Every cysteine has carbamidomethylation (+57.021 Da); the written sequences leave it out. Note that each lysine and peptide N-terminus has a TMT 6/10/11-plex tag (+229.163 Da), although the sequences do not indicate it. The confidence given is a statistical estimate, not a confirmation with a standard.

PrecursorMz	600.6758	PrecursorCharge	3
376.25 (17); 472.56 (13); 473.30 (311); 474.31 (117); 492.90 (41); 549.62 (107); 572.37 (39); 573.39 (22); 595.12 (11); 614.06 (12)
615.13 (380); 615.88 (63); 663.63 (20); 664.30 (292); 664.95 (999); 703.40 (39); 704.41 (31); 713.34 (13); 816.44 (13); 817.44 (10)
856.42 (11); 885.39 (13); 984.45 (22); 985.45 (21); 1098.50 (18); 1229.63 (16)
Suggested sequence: TYNYNVLMVPK, fairly high, 90%
Matched intensity: 52%; Backbone bonds with an ion: 6 of 10; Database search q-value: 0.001; From protein: Band 3 anion transport protein (SLC4A1, P02730); Residues: 552-562; Organism: Homo sapiens; Precursor neutral mass: 1799.006 Da; Order taken from the database: T1-N5
Ions assigned: 376.25: y1; 473.30: y2; 572.37: y3; 703.40: y4; 816.44: y5; 885.39: b5; 984.45: b6; 492.90: b6^2; 549.62: b7^2; 615.13: b8^2; 664.30: b9^2; 474.31: y2 iso1

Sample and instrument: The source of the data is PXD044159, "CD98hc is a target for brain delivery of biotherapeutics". Organism(s): Homo sapiens. Brain capillaries lysed in DDM buffer, sonicated, reduced/alkylated, TCA-precipitated, LysC/trypsin digested, TMT 10-plex labelled, pooled, high-pH reversed-phase fractionated into 8 fractions; LC-MS2/MS3 on Orbitrap Fusion. The protein sample was treated with trypsin for digestion. Fragmentation by CID; spectra measured on Orbitrap Fusion. Fragment m/z values are accurate only to about 0.5.